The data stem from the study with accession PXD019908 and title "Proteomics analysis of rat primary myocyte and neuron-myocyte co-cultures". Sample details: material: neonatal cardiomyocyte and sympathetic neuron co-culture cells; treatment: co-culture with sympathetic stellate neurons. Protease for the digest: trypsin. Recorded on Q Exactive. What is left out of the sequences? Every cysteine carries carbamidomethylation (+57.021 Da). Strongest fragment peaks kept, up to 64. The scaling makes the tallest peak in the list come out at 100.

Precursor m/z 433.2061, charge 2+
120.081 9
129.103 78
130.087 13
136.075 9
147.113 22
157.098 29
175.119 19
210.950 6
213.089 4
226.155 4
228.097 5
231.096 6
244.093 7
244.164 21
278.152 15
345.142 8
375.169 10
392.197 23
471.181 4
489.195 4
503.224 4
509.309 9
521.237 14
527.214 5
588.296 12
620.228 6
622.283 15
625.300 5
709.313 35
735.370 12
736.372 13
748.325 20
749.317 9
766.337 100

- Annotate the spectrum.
  147.113 = y1 +K; 278.152 = y2 +M; 392.197 = y3 +N; 521.237 = y4 +E; 622.283 = y5 +T; 709.313 = y6 +S; 766.337 = y7 +G; 157.098 = b2 +VG; 130.087 = y1-NH3; 375.169 = y3-NH3; 503.224 = y4-H2O; 748.325 = y7-H2O; 749.317 = y7-NH3; 129.103 = a2; 231.096 = internal-TE; 244.093 = internal-EN; 345.142 = internal-TEN

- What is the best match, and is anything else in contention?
  #1 VGSTENMK - 0.99

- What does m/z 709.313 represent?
  The peak at m/z 709.313 is y6: the last 6 residues (STENMK), charge 1+.

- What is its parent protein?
  Microtubule-associated protein 4 (Map4, Q5M7W5), residues 913 to 920.

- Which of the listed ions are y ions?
  y1, y2, y3, y4, y5, y6 and y7.